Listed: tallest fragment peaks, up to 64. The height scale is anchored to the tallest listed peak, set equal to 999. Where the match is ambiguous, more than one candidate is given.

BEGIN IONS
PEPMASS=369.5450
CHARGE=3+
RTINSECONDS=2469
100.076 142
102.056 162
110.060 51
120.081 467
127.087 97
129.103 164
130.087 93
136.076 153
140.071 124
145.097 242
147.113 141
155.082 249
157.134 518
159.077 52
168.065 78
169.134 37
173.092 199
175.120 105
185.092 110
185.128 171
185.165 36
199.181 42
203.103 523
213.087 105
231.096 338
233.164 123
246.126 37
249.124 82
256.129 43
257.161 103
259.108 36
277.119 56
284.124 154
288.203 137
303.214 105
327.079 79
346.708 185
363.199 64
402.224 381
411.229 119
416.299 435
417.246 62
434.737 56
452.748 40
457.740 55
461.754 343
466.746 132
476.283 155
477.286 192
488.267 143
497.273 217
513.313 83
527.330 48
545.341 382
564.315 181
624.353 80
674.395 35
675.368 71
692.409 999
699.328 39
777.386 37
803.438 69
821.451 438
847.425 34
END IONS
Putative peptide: LATEFELRK 0.99
Mods: none | Calculated monoisotopic mass: 1105.6132 Da | Explained intensity: 72% | Backbone bonds with an ion: 8 of 8 | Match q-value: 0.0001 | Residues whose order the peaks leave open: none
Ions assigned:
102.056 Imm-E
120.081 Imm-F
129.103 y1-H2O
130.087 y1-NH3
145.097 internal-AT-CO
147.113 y1
155.082 internal-AT-H2O
157.134 a2
173.092 internal-AT
185.128 b2
203.103 internal-TE-CO
213.087 internal-TE-H2O
231.096 internal-TE
249.124 internal-EF-CO
259.108 internal-EF-H2O
277.119 internal-EF
303.214 y2
346.708 y5^2
402.224 y6-H2O^2
411.229 y6^2
416.299 y3
452.748 y7-H2O^2
461.754 y7^2
488.267 y8-H2O^2
497.273 y8^2
527.330 y4-H2O
545.341 y4
674.395 y5-H2O
692.409 y5
803.438 y6-H2O
821.451 y6

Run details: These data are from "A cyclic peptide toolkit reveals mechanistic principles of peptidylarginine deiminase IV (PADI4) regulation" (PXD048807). Sampled organism(s): Mus musculus. Sample conditions: strain: E14 mouse embryonic stem cells; material: cell lysate; genotype: stable expression of human PADI4; extract: cyclic peptide pull-down. Protein cleavage by trypsin. Tandem mass spectra were obtained on Q Exactive by means of HCD fragmentation.